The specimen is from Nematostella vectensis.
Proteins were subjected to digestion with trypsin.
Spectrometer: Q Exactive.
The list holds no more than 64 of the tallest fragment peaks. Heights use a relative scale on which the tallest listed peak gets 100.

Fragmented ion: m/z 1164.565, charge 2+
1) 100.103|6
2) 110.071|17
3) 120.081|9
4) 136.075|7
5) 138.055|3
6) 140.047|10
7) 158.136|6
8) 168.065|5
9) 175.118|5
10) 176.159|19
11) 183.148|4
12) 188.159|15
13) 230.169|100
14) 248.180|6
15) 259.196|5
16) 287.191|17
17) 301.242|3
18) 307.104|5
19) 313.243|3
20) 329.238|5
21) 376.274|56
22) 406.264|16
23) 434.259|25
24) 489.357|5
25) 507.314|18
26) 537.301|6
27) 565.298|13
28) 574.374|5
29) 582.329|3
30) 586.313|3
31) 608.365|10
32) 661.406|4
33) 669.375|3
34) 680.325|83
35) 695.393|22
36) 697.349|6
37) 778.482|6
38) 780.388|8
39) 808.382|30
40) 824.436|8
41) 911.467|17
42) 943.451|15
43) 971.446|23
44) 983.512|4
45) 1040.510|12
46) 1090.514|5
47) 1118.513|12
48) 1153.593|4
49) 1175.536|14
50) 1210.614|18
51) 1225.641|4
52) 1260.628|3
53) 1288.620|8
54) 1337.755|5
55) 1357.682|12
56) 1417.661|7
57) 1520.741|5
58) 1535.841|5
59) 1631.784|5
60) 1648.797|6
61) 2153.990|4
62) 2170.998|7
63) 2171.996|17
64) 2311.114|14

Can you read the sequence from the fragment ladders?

Precursor m/z 1164.565 at 2+ works out to 2327.115 Da neutral mass.

With water plus a proton (19.018) as the starting point, the y ladder from the C-terminus reads:
y1 376.274: +357.256 = K(+229.16)
y2 507.314: +131.040 = M
y3 608.365: +101.051 = T
y4 695.393: +87.028 = S
y5 824.436: +129.043 = E
y6 911.467: +87.031 = S
y7 1040.510: +129.043 = E
y8 1153.593: +113.083 = L/I
y9 1210.614: +57.021 = G
y10 1357.682: +147.068 = F
y11 1520.741: +163.059 = Y
y12 1648.797: +128.056 = Q
Mass difference, last y ion to MH+: 679.33 = an unread stretch

Start at 1.007 (a proton) and follow the b series from the N-terminus:
b1 287.191: +286.184 = G with the terminal +229.16
b2 434.259: +147.068 = F
b3 565.298: +131.039 = M
b4 680.325: +115.027 = D
b5 808.382: +128.057 = Q
b6 971.446: +163.064 = Y
b7 1118.513: +147.067 = F
b8 1175.536: +57.023 = G
b9 1288.620: +113.084 = L/I
b10 1417.661: +129.041 = E

With a calculated mass of 2327.122 Da, (+229.16)-GFMDQYFGIESESTMK(+229.16) is the matched peptide. The steps do not tell L from I, so the letters chosen there are not shown by the ladders.

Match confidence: very strong, 99%
Peak identities:
imm(F)	120.081
imm(Y)	136.075
whole tag	230.169
a1	259.196
b1	287.191
y1	376.274
a2	406.264
b2	434.259
y2	507.314
a3	537.301
b3	565.298
y3	608.365
b4	680.325
y4	695.393
a5	780.388
b5	808.382
y5	824.436
y6	911.467
a6	943.451
b6	971.446
y7	1040.510
a7	1090.514
b7	1118.513
y8	1153.593
b8	1175.536
y9	1210.614
a9	1260.628
b9	1288.620
y10	1357.682
b10	1417.661
y11	1520.741
y12-NH3	1631.784
y12	1648.797